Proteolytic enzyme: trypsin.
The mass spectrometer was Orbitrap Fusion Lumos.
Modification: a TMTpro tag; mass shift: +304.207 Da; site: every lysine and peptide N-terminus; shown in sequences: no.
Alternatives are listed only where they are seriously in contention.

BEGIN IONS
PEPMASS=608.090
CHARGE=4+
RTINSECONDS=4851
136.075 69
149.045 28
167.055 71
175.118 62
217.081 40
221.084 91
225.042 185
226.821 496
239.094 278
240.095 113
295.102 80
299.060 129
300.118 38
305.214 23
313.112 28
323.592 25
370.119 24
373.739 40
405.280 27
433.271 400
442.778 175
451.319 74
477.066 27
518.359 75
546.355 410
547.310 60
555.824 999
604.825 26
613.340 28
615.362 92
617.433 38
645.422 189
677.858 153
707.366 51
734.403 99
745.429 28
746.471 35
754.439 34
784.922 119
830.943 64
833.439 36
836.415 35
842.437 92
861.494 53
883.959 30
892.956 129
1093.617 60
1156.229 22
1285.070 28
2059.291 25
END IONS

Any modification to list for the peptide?
No, none to report.

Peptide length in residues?
18 amino acid residues.

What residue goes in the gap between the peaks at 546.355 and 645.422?
A gap of 99.067 fits valine (V), residue mass 99.068.

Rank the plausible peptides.
QLVTDTLEDPEIRPMVLR
Match confidence: 0.99
Also possible: none found

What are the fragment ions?
175.118 (y1), 217.081 (int(TD)), 305.214 (intact tag), 405.280 (a1), 433.271 (b1), 442.778 (y7^2+), 518.359 (a2), 546.355 (b2), 547.310 (y9-17^2+), 555.824 (y9^2+), 604.825 (y10-17^2+), 613.340 (y10^2+), 615.362 (y5), 617.433 (a3), 645.422 (b3), 677.858 (y11^2+), 734.403 (y12^2+), 746.471 (b4), 754.439 (y6-17), 784.922 (y13^2+), 833.439 (y14-18^2+), 842.437 (y14^2+), 861.494 (b5), 883.959 (y15-18^2+), 892.956 (y15^2+), 1093.617 (y9-17)

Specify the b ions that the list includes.
b1, b2, b3, b4 and b5.

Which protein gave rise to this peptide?
HD-hydrolase domain containing protein (Bd3117, Q6MIN6), residues 130 to 147.